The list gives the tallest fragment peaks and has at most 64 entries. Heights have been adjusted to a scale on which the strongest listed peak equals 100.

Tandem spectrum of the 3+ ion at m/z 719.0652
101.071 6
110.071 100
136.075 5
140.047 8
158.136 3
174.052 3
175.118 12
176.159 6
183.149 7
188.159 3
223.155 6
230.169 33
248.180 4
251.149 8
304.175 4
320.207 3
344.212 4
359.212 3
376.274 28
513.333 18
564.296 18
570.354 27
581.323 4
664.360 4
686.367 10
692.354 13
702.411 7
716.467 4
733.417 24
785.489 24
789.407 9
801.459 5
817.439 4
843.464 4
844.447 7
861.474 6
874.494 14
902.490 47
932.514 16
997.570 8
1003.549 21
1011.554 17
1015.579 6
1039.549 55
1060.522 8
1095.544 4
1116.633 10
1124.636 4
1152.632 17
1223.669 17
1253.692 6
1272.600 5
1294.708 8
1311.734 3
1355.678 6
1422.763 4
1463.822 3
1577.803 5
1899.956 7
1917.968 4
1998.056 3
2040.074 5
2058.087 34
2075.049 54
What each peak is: 376.274 y1 +K(+229.16), 513.333 y2 +H, 570.354 y3 +G, 733.417 y4 +Y, 861.474 y5 +Q, 932.514 y6 +A, 1003.549 y7 +A, 1116.633 y8 +L, 1253.692 y9 +H, 1463.822 y11 +PL, 344.212 b1 +(+229.16)-N, 564.296 b3 +GY, 692.354 b4 +Q, 789.407 b5 +P, 902.490 b6 +L, 1039.549 b7 +H, 1152.632 b8 +L, 1223.669 b9 +A, 1294.708 b10 +A, 1422.763 b11 +Q, 844.447 y5-NH3, 664.360 a4, 874.494 a6, 1011.554 a7, 1124.636 a8, 223.155 int(LH-CO), 251.149 int(LH), 101.071 imm Q, 110.071 imm H, 136.075 imm Y, 230.169 intact tag
Best hit: (+229.16)-NGYQPLHLAAQYGHK(+229.16)
ID confidence: 99%
Not ruled out: n/a
Calculated mass: 2154.1740 Da
Precursor mass error: -0.1 ppm
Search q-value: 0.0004
From protein: Uncharacterized protein (NEMVEDRAFT_v1g92292, A7RSW0)
Residues: 33-47
Taxon: Nematostella vectensis
Precursor neutral mass: 2154.174 Da
Residues whose order the peaks leave open: G2-Y3

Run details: The sample was sourced from Nematostella vectensis. Experimental condition: material: decellularized mesoglea (extracellular matrix). Proteins were subjected to digestion with trypsin. Instrument: Q Exactive.